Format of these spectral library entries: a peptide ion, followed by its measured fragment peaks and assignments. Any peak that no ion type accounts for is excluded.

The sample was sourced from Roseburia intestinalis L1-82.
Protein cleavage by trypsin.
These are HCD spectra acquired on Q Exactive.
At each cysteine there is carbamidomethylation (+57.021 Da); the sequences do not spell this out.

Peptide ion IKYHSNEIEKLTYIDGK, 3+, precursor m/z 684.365
```
147.113, 228 <y1>
186.123, 189 <y2-H2O>
187.108, 102 <y2-NH3>
204.134, 1000 <y2>
215.139, 113 <int. LT>
225.098, 82 <int. HS>
237.123, 133 <int. TY-CO>
240.134, 238 <int. EK-H2O>
242.186, 277 <b2>
258.144, 57 <int. EK>
265.118, 61 <int. TY>
301.130, 530 <int. YH>
319.161, 500 <y3>
388.161, 50 <int. YHS>
405.250, 130 <b3>
432.245, 179 <y4>
468.184, 53 <int. HSNE>
524.788, 48 <y9-H2O^2>
542.307, 61 <b4>
595.307, 155 <y5>
696.354, 484 <y6>
809.440, 313 <y7>
872.423, 132 <b7>
905.452, 172 <y15^2>
905.957, 209 <y15^2+i>
937.534, 150 <y8>
969.498, 48 <y16^2>
985.507, 52 <b8>
1066.575, 96 <y9>
1067.583, 105 <y9+i>
1096.529, 68 <b9-H2O>
1114.560, 182 <b9>
1509.776, 108 <y13>
1510.784, 122 <y13+i>
```
Reliability: 0.99

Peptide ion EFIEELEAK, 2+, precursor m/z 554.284
```
84.045, 89 <imm. E-H2O>
84.081, 152 <imm. K-NH3>
86.097, 1000 <imm. L/I>
102.055, 85 <a1>
120.081, 270 <imm. F>
129.102, 231 <y1-H2O>
130.086, 49 <y1-NH3>
147.113, 89 <y1>
200.139, 26 <y2-H2O>
201.123, 18 <y2-NH3>
215.139, 67 <int. IE-CO>
218.150, 134 <y2>
225.123, 18 <int. IE-H2O>
243.134, 123 <int. IE>
249.123, 236 <a2>
259.092, 45 <int. EE>
259.108, 39 <b2-H2O>
277.118, 71 <b2>
314.171, 20 <int. LEA>
329.182, 79 <y3-H2O>
347.192, 63 <y3>
372.195, 17 <b3-H2O>
460.277, 70 <y4>
501.222, 21 <int. EELE>
571.309, 16 <y5-H2O>
589.320, 88 <y5>
700.351, 47 <y6-H2O>
718.361, 198 <y6>
831.445, 88 <y7>
```
Reliability: 0.99

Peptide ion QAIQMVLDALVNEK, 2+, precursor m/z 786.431
```
129.102, 39 <y1-H2O>
130.086, 23 <y1-NH3>
147.113, 70 <y1>
183.076, 19 <b2-NH3>
185.164, 20 <int. VL-CO>
203.121, 28 <int. MV-CO>
213.160, 21 <int. VL>
214.118, 19 <int. VN>
229.118, 25 <int. LD>
231.116, 21 <int. MV>
232.111, 33 <int. QM-CO>
242.150, 314 <int. IQ>
244.092, 39 <int. NE>
258.145, 61 <y2-H2O>
260.106, 65 <int. QM>
276.155, 79 <y2>
284.197, 18 <int. ALV>
296.160, 393 <b3-NH3>
300.155, 138 <int. LDA>
313.186, 177 <b3>
328.186, 36 <int. VLD>
343.162, 28 <int. VNE>
359.174, 47 <int. QMV>
373.171, 112 <y3-NH3>
390.198, 441 <y3>
399.224, 84 <int. VLDA>
413.239, 57 <int. LDAL>
424.218, 1000 <b4-NH3>
472.235, 24 <y4-NH3>
489.266, 234 <y4>
555.259, 532 <b5-NH3>
602.350, 116 <y5>
621.331, 95 <y11-H2O^2>
654.327, 151 <b6-NH3>
673.387, 189 <y6>
767.411, 34 <b7-NH3>
788.414, 311 <y7>
884.476, 20 <y8-NH3>
901.498, 589 <y8>
1000.567, 320 <y9>
1131.608, 204 <y10>
1242.640, 34 <y11-NH3>
1259.666, 22 <y11>
```
Reliability: 0.99